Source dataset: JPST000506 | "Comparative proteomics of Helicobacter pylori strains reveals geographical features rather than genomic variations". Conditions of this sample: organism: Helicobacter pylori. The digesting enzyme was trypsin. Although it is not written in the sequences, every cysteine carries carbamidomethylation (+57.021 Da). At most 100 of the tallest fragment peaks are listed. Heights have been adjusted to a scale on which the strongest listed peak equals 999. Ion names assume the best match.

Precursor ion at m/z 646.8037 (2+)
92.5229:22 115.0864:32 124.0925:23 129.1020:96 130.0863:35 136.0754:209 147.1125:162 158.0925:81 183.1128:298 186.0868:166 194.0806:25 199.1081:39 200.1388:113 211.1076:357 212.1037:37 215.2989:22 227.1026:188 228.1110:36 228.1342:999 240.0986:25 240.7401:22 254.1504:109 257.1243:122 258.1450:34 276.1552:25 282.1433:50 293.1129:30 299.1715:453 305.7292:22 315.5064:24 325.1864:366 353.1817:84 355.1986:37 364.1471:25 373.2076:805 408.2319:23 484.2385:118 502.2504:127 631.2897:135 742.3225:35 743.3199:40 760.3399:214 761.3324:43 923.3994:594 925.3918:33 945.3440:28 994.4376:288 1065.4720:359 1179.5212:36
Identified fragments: y1-H2O at 129.1020; y1-NH3 at 130.0863; imm. Y at 136.0754; y1 at 147.1125; int(NA-CO) at 158.0925; int(NA) at 186.0868; int(EP-CO) at 199.1081; a2 at 200.1388; b2-NH3 at 211.1076; int(EP) at 227.1026; b2 at 228.1342; int(NAA) at 257.1243; y2-H2O at 258.1450; y2 at 276.1552; b3-NH3 at 282.1433; int(YE) at 293.1129; b3 at 299.1715; b4-NH3 at 353.1817; y3-H2O at 355.1986; int(AYE) at 364.1471; y3 at 373.2076; y4-H2O at 484.2385; y4 at 502.2504; y5 at 631.2897; y6-H2O at 742.3225; y6 at 760.3399; y7 at 923.3994; y8 at 994.4376; y9 at 1065.4720; y10 at 1179.5212
ID: LNAAYEEEPEK
Chance of being right: 99%
Next best: none
PTMs: none
Molecular formula: C56H85N13O22
Calculated mass: 1291.5932 Da
Explained intensity: 83%
Bonds covered: 10 of 10
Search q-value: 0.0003